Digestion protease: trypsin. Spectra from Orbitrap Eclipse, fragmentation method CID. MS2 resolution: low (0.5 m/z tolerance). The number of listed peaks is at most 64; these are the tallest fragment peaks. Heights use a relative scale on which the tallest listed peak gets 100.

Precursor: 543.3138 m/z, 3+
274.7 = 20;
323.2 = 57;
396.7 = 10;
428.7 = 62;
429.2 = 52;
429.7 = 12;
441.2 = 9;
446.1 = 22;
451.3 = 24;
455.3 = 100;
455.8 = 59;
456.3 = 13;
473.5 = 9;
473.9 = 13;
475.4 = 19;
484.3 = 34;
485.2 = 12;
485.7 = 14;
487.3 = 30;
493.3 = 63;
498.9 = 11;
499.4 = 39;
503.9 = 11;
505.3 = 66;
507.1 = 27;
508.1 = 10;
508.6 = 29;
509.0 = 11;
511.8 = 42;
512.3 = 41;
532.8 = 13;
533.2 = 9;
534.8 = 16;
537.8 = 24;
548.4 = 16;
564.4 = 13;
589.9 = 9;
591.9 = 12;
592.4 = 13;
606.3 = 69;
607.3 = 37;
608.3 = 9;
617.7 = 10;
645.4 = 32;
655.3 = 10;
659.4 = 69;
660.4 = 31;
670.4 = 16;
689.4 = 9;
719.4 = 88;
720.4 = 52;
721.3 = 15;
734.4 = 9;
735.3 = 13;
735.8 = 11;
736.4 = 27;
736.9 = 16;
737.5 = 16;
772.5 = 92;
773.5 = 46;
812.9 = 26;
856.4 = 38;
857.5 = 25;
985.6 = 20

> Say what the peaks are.
y7^2 = 428.7, b6^2 = 455.3, b2 = 475.4, b7^2 = 511.8, b8^2 = 591.9, y5 = 606.3, b4 = 659.4, b4 isotope = 660.4, y6 = 719.4, y6 isotope = 720.4, b5 = 772.5, b5 isotope = 773.5, y7 = 856.4, y7 isotope = 857.5

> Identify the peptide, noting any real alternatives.
  (+304.21)-VAALLHLC(+57.02)GVRD (0.99)